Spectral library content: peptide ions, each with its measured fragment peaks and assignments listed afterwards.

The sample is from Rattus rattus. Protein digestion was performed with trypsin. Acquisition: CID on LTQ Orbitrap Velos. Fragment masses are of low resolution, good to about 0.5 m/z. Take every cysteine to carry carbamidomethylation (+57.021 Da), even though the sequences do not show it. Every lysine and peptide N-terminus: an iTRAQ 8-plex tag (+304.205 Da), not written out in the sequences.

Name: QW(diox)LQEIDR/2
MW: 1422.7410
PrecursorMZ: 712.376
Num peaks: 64
290.26 62 y2
403.33 228 y3
405.37 67 a1
432.42 65
433.37 452 b1
434.44 79 b1 isotope
450.41 170
451.36 75
532.32 155 y4
606.44 60
621.24 194
623.43 71 a2
642.41 64 y5-H2O
643.42 101 y5-NH3
650.45 56
651.43 242 b2
652.43 62 b2 isotope
660.46 181 y5
736.56 92 a3
764.57 206 b3
765.55 68 b3 isotope
773.50 340 y6
774.54 125 y6 isotope
873.36 59
874.06 62
892.61 211 b4
893.63 77 b4 isotope
930.92 103
931.70 104
974.57 724 y7-NH3
975.57 314 y7-NH3 isotope
991.60 353 y7
992.60 190 y7 isotope
993.68 60
1021.63 360 b5
1022.61 149 b5 isotope
1101.63 165
1102.62 450
1103.57 219
1104.67 69
1119.60 999
1120.62 542
1121.59 94
1134.68 121 b6
1203.62 76
1205.60 190
1206.60 76
1248.74 56
1249.65 549 b7
1250.62 293 b7 isotope
1251.67 82
1260.65 63
1261.68 66
1263.76 66
1264.69 60
1275.70 101
1276.67 60
1277.67 153
1278.67 72
1279.68 175
1280.62 80
1281.65 179
1282.64 104
1283.68 109
Conf.: 90%

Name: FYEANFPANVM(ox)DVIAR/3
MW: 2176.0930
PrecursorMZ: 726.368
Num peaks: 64
246.21 83 y2
359.34 129 y3
451.39 73
452.36 133 b1
458.40 90 y4
538.94 873 b6++
539.84 78
542.72 79
551.51 999 y10++
552.33 109
573.38 122 y5
590.30 100
593.64 94
598.59 61
607.58 166
615.46 94 b2
616.49 66
624.83 137 y11++
625.45 171
644.44 87
645.27 54
656.47 264
657.42 93
682.19 61 y12++
689.23 75
694.20 55
699.75 58
744.49 166 b3
745.51 62 b3 isotope
794.74 191
803.63 75
815.54 138 b4
819.56 98 y7
820.62 57 y7 isotope
860.73 82 b12++
865.43 97
866.60 63
887.75 58
890.52 121
896.49 55
901.32 205
902.17 63
910.33 181 b13++
911.16 70
929.48 567 b5
930.53 240 b5 isotope
933.55 167 y8
934.54 71 y8 isotope
964.59 281
965.56 113
966.75 200 b14++
1002.26 116 b15++
1003.32 56
1004.59 98 y9
1005.57 54 y9 isotope
1076.58 694 b6
1077.60 391 b6 isotope
1078.60 65
1084.59 88 y10-NH3
1101.61 610 y10
1102.61 353 y10 isotope
1103.60 111
1213.72 58
1214.65 56
Conf.: 99%